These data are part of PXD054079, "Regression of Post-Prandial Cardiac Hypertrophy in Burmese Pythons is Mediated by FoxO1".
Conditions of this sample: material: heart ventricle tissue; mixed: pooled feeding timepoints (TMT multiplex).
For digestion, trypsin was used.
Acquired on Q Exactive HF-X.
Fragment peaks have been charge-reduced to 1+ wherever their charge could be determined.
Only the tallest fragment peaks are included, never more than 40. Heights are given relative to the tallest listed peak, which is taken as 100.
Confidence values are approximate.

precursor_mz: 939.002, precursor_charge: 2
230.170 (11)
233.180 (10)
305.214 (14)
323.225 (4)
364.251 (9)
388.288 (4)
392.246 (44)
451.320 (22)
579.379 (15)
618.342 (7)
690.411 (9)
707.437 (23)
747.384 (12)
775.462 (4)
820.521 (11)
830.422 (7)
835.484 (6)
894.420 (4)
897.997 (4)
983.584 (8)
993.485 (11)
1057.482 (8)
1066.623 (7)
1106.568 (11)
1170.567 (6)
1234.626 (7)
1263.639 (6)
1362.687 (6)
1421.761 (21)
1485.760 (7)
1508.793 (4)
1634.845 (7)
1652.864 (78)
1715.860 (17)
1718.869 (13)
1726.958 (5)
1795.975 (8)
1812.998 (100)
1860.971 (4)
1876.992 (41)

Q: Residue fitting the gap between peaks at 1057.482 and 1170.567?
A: The gap comes to 113.085. The residue that fits is leucine or isoleucine (L/I), residue mass 113.084.

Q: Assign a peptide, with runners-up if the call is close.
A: [+304.2071]-SPEEM[+15.9949]YIQQK[+304.2071] (secure)

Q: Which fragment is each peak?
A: 305.214 is intact tag | 364.251 is a1 | 392.246 is b1 | 451.320 is y1 | 579.379 is y2 | 618.342 is b3 | 690.411 is y3-NH3 | 707.437 is y3 | 747.384 is b4 | 820.521 is y4 | 830.422 is b5-CH4SO | 894.420 is b5 | 983.584 is y5 | 993.485 is b6-CH4SO | 1057.482 is b6 | 1066.623 is y6-CH4SO | 1106.568 is b7-CH4SO | 1170.567 is b7 | 1234.626 is b8-CH4SO | 1362.687 is b9-CH4SO | 1421.761 is y9-CH4SO | 1485.760 is y9 | 1876.992 is prec

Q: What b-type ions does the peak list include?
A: b1, b3, b4, b5, b6 and b7.

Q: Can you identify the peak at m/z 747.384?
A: The signal at m/z 747.384 is annotated b4: the first 4 residues (SPEE), charge 1+.

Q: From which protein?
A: Beta-catenin-interacting protein 1 (CTNNBIP1, A0A9F5IHH9), residues 10 to 19.

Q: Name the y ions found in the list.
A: y1, y2, y3, y4, y5 and y9.